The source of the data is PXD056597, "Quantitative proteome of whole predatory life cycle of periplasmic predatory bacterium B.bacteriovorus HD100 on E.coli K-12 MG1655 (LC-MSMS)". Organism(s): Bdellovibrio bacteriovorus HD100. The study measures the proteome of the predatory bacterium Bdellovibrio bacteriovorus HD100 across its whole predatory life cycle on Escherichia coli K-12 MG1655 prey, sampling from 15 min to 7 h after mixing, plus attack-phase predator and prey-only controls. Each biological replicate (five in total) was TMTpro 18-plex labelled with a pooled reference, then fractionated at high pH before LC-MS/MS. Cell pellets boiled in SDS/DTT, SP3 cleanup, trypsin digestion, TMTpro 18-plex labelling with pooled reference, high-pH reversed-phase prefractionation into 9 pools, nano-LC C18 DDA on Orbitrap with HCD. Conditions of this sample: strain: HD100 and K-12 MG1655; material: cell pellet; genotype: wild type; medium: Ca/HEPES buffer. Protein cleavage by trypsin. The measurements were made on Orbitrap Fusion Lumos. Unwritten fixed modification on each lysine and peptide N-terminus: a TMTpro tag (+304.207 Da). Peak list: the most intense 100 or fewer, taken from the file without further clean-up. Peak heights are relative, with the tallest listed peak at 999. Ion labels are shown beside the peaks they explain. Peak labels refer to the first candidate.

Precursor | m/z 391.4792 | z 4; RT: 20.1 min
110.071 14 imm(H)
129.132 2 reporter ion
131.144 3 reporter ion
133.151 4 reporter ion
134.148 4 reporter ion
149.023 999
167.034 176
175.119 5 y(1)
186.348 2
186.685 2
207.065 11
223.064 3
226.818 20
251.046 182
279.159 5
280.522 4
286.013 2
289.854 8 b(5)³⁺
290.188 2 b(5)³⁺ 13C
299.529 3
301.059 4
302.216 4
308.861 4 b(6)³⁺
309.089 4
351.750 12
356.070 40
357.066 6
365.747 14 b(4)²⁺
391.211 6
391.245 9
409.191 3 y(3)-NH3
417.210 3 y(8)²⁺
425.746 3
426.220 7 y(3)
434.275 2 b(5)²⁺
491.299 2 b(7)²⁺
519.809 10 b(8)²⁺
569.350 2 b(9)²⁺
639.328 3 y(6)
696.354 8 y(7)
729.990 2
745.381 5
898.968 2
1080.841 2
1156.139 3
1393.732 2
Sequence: RAVVHGGGVNHR
Reliability: uncertain
Observed mass: 1561.888 Da